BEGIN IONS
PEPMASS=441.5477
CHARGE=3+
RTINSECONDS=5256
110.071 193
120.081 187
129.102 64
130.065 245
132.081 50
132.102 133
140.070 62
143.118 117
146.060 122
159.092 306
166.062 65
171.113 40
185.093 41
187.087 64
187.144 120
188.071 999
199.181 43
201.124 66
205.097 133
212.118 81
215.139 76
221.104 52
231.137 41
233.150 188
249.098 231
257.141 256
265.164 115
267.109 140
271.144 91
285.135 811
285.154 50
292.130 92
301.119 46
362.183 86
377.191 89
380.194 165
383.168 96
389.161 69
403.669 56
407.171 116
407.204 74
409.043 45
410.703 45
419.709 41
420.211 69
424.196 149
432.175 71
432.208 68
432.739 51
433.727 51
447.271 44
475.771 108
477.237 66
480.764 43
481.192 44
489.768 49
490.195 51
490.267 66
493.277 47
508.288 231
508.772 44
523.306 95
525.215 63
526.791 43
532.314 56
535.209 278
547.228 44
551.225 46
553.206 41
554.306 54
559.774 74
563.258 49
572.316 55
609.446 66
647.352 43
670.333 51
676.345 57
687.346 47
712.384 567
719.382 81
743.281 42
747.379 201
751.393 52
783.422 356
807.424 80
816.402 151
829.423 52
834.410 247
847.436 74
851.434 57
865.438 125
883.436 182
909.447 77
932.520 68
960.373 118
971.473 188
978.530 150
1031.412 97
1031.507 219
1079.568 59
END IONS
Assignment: FHFDGSRIASW (prob. 99%)
PTMs: none
Molecular formula: C62H83N17O16
Precursor mass error: +0.7 ppm
Explained intensity: 24%
Cleavages seen: 7 of 10
Species: Homo sapiens
Measured neutral mass: 1321.621 Da
Marked peaks:
| m/z | ion |
|---|---|
| 205.097 | y1 |
| 292.130 | y2 |
| 719.382 | y6 |
| 285.135 | b2 |
| 432.208 | b3 |
| 547.228 | b4 |
| 424.196 | b7++ |
| 1031.507 | b9 |
| 559.774 | b10++ |
| 187.087 | y1-H2O |
| 380.194 | y7-NH3++ |
| 257.141 | a2 |
| 110.071 | immonium H |
| 120.081 | immonium F |
| 159.092 | immonium W |

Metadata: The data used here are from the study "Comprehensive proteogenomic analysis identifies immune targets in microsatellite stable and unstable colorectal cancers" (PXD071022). Source organism: Homo sapiens. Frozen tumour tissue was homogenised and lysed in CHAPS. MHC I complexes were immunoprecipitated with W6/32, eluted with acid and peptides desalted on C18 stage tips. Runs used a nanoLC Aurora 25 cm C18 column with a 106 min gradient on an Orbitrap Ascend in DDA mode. The peptides were measured without protease digestion. MS used: Orbitrap Ascend.